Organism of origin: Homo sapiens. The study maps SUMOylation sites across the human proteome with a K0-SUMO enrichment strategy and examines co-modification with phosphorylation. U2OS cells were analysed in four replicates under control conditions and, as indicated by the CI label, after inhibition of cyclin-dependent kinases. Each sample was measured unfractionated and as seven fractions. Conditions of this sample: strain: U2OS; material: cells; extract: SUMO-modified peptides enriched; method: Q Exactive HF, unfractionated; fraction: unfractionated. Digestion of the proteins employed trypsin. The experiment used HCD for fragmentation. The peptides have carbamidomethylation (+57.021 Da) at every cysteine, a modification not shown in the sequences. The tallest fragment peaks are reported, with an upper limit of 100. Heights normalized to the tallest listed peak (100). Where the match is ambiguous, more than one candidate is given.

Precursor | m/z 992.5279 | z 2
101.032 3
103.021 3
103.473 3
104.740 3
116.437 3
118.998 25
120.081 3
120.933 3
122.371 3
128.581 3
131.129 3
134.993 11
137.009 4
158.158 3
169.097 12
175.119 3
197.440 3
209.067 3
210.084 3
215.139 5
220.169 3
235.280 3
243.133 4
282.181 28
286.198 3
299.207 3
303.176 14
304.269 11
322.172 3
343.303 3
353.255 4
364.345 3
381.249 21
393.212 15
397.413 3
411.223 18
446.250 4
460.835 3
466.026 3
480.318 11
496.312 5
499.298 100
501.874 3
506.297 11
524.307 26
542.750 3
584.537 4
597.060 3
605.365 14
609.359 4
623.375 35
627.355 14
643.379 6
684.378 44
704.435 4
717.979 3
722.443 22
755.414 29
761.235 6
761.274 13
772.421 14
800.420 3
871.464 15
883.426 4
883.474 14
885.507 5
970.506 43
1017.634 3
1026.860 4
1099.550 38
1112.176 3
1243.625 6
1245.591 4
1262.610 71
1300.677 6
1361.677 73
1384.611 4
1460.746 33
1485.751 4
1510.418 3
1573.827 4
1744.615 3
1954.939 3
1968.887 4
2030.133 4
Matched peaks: 175.119 [y1], 303.176 [y2], 499.298 [y4], 627.355 [y5], 684.378 [y6], 755.414 [y7], 883.474 [y8], 970.506 [y9], 1099.550 [y10], 1262.610 [y11], 1361.677 [y12], 1460.746 [y13], 1573.827 [y14], 871.464 [y16++], 243.133 [b2], 411.223 [b4], 524.307 [b5], 623.375 [b6], 722.443 [b7], 885.507 [b8], 1300.677 [b12], 1485.751 [b14], 1245.591 [y11-NH3], 322.172 [b3-H2O], 393.212 [b4-H2O], 506.297 [b5-H2O], 605.365 [b6-H2O], 704.435 [b7-H2O], 215.139 [a2], 496.312 [a5], 169.097 [int PA], 282.181 [int LPA], 381.249 [int PALV], 480.318 [int PALVV], 643.379 [int PALVVY]
Candidates:
1. ELPALVVYESQAGQPVQR (confidence 0.99)
Modified residues: none | Matched intensity: 77% | Bond coverage: 14 of 17 | Protein match: Protein naked cuticle homolog 1 (NKD1, Q969G9) | Position in protein: 434-451 | Taxon: Homo sapiens